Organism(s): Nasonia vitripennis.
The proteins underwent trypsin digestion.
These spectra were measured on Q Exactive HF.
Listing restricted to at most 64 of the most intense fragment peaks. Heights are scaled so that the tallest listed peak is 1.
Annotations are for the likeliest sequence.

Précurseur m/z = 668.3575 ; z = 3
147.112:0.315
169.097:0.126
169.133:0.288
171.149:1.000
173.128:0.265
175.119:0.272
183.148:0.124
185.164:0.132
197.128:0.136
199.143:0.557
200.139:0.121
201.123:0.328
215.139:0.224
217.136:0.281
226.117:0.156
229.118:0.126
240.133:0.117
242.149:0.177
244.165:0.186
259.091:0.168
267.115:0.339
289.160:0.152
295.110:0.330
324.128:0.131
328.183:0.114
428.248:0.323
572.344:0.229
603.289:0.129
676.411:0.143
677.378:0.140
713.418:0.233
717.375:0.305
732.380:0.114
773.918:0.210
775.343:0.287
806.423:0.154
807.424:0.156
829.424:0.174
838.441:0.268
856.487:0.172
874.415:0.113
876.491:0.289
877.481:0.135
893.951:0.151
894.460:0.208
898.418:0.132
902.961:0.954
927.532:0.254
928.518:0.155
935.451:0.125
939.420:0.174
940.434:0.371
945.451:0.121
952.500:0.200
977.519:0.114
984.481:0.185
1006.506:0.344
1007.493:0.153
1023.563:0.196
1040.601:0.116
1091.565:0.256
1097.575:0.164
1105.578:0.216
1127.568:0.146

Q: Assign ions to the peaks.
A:
147.112 → y1
677.378 → y6
806.423 → y7
935.451 → y8
1006.506 → y9
1105.578 → y10
717.375 → y13^2+
773.918 → y14^2+
838.441 → y15^2+
902.961 → y16^2+
952.500 → y17^2+
199.143 → b2
328.183 → b3
829.424 → b15^2+
893.951 → y16-H2O^2+
894.460 → y16-NH3^2+
171.149 → a2
428.248 → int AEKV
807.424 → y7 M+1

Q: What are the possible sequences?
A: VVEEIAEKVAEETTEAKK (firm, 99%)

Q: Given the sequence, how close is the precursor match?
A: m/z calculated: 668.3563. Resulting error: +1.8 ppm.